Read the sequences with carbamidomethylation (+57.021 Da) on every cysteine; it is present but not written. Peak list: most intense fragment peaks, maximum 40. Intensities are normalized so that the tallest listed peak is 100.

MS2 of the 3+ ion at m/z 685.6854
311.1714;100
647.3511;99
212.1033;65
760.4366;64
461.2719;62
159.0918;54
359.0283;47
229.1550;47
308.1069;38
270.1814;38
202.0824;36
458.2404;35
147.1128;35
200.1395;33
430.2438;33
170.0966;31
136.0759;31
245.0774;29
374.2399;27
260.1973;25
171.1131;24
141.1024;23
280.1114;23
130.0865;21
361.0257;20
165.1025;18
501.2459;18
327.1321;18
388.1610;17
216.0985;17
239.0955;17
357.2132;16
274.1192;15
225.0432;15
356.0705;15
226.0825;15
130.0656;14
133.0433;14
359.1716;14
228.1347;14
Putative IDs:
1. LGVFCFSQENIIWSNLK: confident, 99%
Chemical formula: C95H143N23O26S
Theoretical neutral mass: 2054.0295 Da
Share of listed intensity explained: 40%
From protein: Thrombospondin-4 (THBS4, F7E0P3)
Taxon: Equus caballus
Stretches of unproven order: L1-G2, F4-I11
Fragment ions:
130.0865	y1-NH3
133.0433	immonium C(cam)
147.1128	y1
159.0918	immonium W
171.1131	b2
260.1973	y2
270.1814	b3
357.2132	y3-NH3
374.2399	y3
388.1610	internal WSN
461.2719	y4
501.2459	internal IWSN
647.3511	y5
760.4366	y6

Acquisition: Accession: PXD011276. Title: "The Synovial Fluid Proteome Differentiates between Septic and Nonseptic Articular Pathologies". The sample derives from Equus caballus. The sample: material: synovial fluid; health: healthy; collection: post mortem, abattoir; extract: ProteoMiner low-abundance protein enrichment, on-bead tryptic digest. The sample was digested using trypsin. The mass spectrometer was Q Exactive.